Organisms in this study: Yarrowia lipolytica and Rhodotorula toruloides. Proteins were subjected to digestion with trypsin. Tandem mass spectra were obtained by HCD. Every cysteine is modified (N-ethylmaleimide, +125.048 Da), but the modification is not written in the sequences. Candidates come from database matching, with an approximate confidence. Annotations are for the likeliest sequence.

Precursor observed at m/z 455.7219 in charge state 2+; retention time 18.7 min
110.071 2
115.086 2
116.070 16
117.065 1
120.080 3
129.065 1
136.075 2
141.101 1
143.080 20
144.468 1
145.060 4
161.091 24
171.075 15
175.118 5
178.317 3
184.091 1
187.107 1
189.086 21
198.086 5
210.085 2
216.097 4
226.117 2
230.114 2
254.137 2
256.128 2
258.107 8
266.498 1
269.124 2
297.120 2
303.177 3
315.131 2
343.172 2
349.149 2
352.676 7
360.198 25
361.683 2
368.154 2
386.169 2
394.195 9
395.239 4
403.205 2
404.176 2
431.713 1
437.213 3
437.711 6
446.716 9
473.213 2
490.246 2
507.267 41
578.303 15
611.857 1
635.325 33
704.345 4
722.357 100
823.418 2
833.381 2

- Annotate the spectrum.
  y1 +R at 175.12 | y3 +GA at 303.18 | y4 +G at 360.20 | y5 +F at 507.27 | y5^2+ at 254.14 | y6 +A at 578.30 | y7 +G at 635.33 | y8 +S at 722.36 | y8^2+ at 361.68 | b2 +ST at 189.09 | b5 +SGA at 404.18 | y4-NH3 at 343.17 | y8-H2O at 704.35 | y8-H2O^2+ at 352.68 | y9-H2O^2+ at 403.21 | b2-H2O at 171.08 | b3-H2O at 258.11 | b4-H2O at 315.13 | b5-H2O at 386.17 | a2 at 161.09 | precursor-H2O^2+ at 446.72 | int SG-CO at 117.07 | int GA at 129.07 | int SG at 145.06 | int SGA-H2O at 198.09 | int SGA at 216.10 | F immonium at 120.08

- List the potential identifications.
  STSGAFGGAR
Chance of being right: 99%
Lower-ranked matches: none close